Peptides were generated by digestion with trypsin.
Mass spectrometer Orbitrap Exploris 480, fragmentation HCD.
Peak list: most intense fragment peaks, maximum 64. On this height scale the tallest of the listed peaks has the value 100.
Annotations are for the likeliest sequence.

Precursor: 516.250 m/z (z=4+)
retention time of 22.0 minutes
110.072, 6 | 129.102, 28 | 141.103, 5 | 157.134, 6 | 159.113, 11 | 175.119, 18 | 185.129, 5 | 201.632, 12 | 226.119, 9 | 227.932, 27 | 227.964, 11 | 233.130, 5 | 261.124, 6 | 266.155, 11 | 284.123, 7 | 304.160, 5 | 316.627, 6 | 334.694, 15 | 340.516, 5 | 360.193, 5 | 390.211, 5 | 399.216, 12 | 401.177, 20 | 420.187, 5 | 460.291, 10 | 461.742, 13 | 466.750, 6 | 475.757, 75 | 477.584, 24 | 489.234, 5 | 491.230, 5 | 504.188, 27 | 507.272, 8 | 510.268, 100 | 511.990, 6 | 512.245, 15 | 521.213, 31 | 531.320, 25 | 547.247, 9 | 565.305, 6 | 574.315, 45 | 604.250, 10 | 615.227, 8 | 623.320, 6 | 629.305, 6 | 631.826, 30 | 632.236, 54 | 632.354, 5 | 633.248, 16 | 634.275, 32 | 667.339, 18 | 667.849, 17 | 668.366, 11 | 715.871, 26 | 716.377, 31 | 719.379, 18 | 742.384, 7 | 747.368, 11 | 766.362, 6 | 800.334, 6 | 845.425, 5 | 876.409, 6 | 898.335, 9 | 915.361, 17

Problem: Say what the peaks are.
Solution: y1 at 175.119, y3++ at 201.632, y4++ at 266.155, y7++ at 461.742, y8++ at 510.268, y8+++ at 340.516, y9++ at 574.315, y10++ at 631.826, y11++ at 667.339, y12++ at 715.871, y12+++ at 477.584, b3 at 401.177, b4 at 504.188, b5 at 632.236, b5++ at 316.627, b7 at 800.334, b8 at 915.361, y5-NH3 at 629.305, y6-NH3 at 742.384, y9-H2O++ at 565.305, y10-NH3++ at 623.320, b5-NH3 at 615.227, b8-NH3 at 898.335, a5 at 604.250, prec-NH3++++ at 511.990, QP internal at 226.119, PY-CO internal at 233.130, PY internal at 261.124, PAD internal at 284.123, PYID internal at 489.234, y12++ 13C at 716.377

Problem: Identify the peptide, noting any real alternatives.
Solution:
1. REDCQPADKPYIDEARR (0.99)

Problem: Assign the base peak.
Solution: m/z 510.268 is identified as y8++, representing the last 8 residues (PYIDEARR), charge 2+.

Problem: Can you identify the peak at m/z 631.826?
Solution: The m/z 631.826 peak is y10++, meaning the last 10 residues (DKPYIDEARR), charge 2+.

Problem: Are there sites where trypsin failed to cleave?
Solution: 2: after R1 and R16.

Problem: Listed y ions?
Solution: y1, y3, y4, y7, y8, y9, y10, y11 and y12.